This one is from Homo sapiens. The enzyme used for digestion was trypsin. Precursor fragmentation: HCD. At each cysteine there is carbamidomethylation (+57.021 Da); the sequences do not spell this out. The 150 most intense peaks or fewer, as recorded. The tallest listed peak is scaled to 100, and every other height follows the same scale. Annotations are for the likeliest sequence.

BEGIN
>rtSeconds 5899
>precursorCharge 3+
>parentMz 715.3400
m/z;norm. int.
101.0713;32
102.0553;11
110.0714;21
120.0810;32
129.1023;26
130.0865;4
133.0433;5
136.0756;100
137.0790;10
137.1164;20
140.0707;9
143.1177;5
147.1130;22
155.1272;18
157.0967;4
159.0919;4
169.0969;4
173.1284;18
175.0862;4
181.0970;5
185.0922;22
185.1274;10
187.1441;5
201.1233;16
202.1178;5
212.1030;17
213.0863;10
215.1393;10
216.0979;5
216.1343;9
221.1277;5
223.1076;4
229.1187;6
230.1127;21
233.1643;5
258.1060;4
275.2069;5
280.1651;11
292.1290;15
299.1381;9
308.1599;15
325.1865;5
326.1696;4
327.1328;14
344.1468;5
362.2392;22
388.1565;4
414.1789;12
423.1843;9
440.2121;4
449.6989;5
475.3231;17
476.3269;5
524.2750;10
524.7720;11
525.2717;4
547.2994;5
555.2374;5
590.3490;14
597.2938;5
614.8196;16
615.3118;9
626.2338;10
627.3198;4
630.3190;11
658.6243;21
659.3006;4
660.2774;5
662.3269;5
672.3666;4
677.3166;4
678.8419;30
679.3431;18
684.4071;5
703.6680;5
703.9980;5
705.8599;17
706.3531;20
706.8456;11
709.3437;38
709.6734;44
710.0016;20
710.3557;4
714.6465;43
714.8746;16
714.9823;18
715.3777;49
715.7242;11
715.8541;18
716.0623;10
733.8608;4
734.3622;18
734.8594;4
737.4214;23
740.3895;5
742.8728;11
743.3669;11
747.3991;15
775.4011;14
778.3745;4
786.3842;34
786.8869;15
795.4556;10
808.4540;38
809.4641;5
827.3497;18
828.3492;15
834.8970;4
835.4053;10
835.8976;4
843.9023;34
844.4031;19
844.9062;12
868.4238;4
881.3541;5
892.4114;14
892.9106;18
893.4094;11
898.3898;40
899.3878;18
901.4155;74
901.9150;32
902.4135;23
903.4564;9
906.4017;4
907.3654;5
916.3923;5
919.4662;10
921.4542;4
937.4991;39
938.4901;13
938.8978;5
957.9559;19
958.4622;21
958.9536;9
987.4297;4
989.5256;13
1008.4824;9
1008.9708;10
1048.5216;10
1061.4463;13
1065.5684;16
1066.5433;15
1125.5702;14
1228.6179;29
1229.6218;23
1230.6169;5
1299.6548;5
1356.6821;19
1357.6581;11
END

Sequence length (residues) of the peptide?
It has 19 residues.

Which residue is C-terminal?
Lysine, K.

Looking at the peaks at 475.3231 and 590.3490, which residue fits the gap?
That is a gap of 115.0259, so it matches aspartate (D) (residue mass 115.0269).

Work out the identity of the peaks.
a1 101.0713; imm. E 102.0553; imm. F 120.0810; y1-18 129.1023; y1-17 130.0865; imm. Y 136.0756; imm. Y iso1 137.0790; y1 147.1130; int IS-28 173.1284; int TI-28 187.1441; int IS 201.1233; a2 202.1178; b2-18 212.1030; b2-17 213.0863; int TI 215.1393; int SQ 216.0979; int SK 216.1343; int ID 229.1187; b2 230.1127; int QE 258.1060; y2 275.2069; int YQ 292.1290; b3-18 325.1865; b3-17 326.1696; int IDN[Deamidated] 344.1468; y3 362.2392; b4-18 440.2121; y4 475.3231; y4 iso1 476.3269; y9-18^2 524.2750; y9-17^2 524.7720; y9-17^2 iso1 525.2717; b5-18 555.2374; y5 590.3490; y10^2 614.8196; b6 660.2774; y12^2 678.8419; y12^2 iso1 679.3431; precursor-18^3 709.3437; precursor-18^3 iso1 709.6734; precursor-18^3 iso2 710.0016; y13-18^2 733.8608; y13-17^2 734.3622; y13-17^2 iso1 734.8594; y6 737.4214; y13^2 742.8728; y14^2 786.3842; y14^2 iso1 786.8869; y7 808.4540; y7 iso1 809.4641; b8-18 827.3497; b8-18 iso1 828.3492; y15-18^2 834.8970; y15^2 843.9023; y15^2 iso1 844.4031; y15^2 iso2 844.9062; y16-18^2 892.4114; y16-17^2 892.9106; y16-17^2 iso1 893.4094; b9-18 898.3898; b9-18 iso1 899.3878; y16^2 901.4155; y16^2 iso1 901.9150; y16^2 iso2 902.4135; b9 916.3923; y8 937.4991; y17^2 957.9559; y17^2 iso1 958.4622; y18^2 1008.4824; y9-17 1048.5216; b10-18 1061.4463; y9 1065.5684; y10 1228.6179; y10 iso1 1229.6218; y10 iso2 1230.6169; y11 1299.6548; y12 1356.6821

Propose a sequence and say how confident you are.
1. QTIDN[Deamidated]SQGAYQEAFDISKK | fairly high, 90%

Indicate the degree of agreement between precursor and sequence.
From the calculated m/z, 715.3429, an error of -4.1 ppm follows.

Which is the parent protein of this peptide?
14-3-3 protein theta (YWHAQ, P27348), residues 140 to 158.

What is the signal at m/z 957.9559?
Peak at m/z 957.9559, assigned y17^2: the last 17 residues (IDNSQGAYQEAFDISKK), charge 2+.

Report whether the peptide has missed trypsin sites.
1 (after K18).